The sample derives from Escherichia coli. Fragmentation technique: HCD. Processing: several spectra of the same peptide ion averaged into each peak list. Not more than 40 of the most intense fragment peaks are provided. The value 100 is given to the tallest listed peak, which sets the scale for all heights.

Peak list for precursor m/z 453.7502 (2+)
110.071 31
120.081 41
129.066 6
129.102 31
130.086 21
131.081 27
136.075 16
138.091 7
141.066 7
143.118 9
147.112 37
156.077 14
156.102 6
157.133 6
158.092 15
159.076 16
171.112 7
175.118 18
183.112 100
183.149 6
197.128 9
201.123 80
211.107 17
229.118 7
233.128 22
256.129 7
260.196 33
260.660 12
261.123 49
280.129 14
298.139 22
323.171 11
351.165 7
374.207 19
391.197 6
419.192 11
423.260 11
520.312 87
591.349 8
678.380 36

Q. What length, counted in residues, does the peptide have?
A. It contains 8 residues.

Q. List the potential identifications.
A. EVSAPYIK - secure, 99%

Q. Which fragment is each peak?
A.
| m/z | ion |
|---|---|
| 520.312 | y4+ |
| 201.123 | a2+ |
| 261.123 | internal PY |
| 147.112 | y1+ |
| 678.380 | y6+ |
| 260.196 | y2+ |
| 129.102 | y1-H2O+ |
| 131.081 | internal SA-CO |
| 298.139 | b3-H2O+ |
| 233.128 | internal PY-CO |
| 130.086 | y1-NH3+ |
| 374.207 | internal PYI |
| 211.107 | b2-H2O+ |
| 136.075 | imm Y |
| 159.076 | internal SA |
| 260.660 | y4++ |
| 419.192 | internal SAPY |
| 423.260 | y3+ |
| 591.349 | y5+ |
| 141.066 | internal SA-H2O |
| 229.118 | b2+ |
| 256.129 | internal SAP |